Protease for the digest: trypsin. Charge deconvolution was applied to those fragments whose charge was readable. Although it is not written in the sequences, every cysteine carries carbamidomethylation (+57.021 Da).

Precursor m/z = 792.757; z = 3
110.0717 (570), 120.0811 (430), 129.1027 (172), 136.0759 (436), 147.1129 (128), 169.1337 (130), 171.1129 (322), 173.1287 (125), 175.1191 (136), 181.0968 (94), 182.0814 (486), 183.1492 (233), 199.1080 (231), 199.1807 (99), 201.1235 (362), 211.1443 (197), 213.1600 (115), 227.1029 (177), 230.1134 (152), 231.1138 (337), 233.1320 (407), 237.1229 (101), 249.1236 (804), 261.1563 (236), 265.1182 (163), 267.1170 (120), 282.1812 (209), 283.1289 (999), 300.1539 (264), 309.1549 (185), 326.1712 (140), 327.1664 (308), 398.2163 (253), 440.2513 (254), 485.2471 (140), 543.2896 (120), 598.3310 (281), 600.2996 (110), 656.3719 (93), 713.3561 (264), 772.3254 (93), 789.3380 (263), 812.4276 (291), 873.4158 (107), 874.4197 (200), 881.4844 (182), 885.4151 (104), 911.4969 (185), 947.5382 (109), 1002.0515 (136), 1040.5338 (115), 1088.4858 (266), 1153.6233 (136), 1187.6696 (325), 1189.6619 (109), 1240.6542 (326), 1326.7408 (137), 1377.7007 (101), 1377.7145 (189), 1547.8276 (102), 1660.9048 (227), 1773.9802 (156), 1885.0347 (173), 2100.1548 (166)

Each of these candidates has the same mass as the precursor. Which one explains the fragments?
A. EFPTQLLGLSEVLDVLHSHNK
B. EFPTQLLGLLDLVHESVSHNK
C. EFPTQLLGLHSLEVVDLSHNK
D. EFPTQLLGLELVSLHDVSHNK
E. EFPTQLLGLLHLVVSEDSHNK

Best fit: C
The number of matched b and y ions is 10 for A, 10 for B, 17 for C, 10 for D and 10 for E.

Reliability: almost certain
Assigned peaks: y1 at 147.1129, y2 at 261.1563, y3 at 398.2163, y4 at 485.2471, y5 at 598.3310, y6 at 713.3561, y7 at 812.4276, y8 at 911.4969, y9 at 1040.5338, y10 at 1153.6233, y11 at 1240.6542, y12 at 1377.7145, y14 at 1547.8276, y15 at 1660.9048, y16 at 1773.9802, y18^2 at 1002.0515, y19 at 2100.1548, y1-H2O at 129.1027, y17-NH3 at 1885.0347, a2 at 249.1236, int. PTQ-H2O at 309.1549, int. PTQ at 327.1664, int. PTQL at 440.2513, imm. H at 110.0717, imm. F at 120.0811